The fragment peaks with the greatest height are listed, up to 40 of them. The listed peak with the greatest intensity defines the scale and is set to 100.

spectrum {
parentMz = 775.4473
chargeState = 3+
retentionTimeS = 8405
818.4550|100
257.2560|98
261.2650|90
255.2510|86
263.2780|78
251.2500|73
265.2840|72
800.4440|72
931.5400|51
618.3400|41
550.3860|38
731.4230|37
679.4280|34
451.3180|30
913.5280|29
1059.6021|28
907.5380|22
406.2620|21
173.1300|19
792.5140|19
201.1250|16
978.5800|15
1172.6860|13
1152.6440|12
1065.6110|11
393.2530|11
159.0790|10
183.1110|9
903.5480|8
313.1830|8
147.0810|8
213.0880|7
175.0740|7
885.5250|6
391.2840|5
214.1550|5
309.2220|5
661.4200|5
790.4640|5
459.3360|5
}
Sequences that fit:
1) [TMTpro]-TPDLSIQLSSADLEVK[TMTpro], 0.99
PTMs: a TMTpro tag on the N-terminus and a TMTpro tag on K16 | Formula: C90[13C]14H176N20[15N]4O34 | Error: +3.0 ppm | Backbone bonds with an ion: 14 of 15 | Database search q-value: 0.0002 | Protein's organism: Cricetulus griseus | Observed mass: 2323.320 Da | Residues the ladder does not order: P2-D3
Peak assignments:
m/z 818.4550: b5
m/z 800.4440: b5-H2O
m/z 931.5400: b6
m/z 618.3400: b3
m/z 550.3860: y2
m/z 731.4230: b4
m/z 679.4280: y3
m/z 451.3180: y1
m/z 913.5280: b6-H2O
m/z 1059.6021: b7
m/z 907.5380: y5
m/z 406.2620: b1
m/z 173.1300: int(LS-CO)
m/z 792.5140: y4
m/z 201.1250: int(LS)
m/z 978.5800: y6
m/z 1172.6860: b8
m/z 1152.6440: y8
m/z 1065.6110: y7
m/z 183.1110: int(LS-H2O)
m/z 903.5480: a6
m/z 213.0880: int(PD)
m/z 661.4200: y3-H2O
m/z 790.4640: a5

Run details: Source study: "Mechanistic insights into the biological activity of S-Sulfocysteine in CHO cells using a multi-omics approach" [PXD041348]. Organism(s): Cricetulus griseus. Experimental condition: run type: fraction series; strain: CHO-K1 GS; material: cells; extract: tryptic peptides, high pH reversed-phase fraction; fraction: fraction 3. Proteolysis: trypsin. Spectra from timsTOF Pro.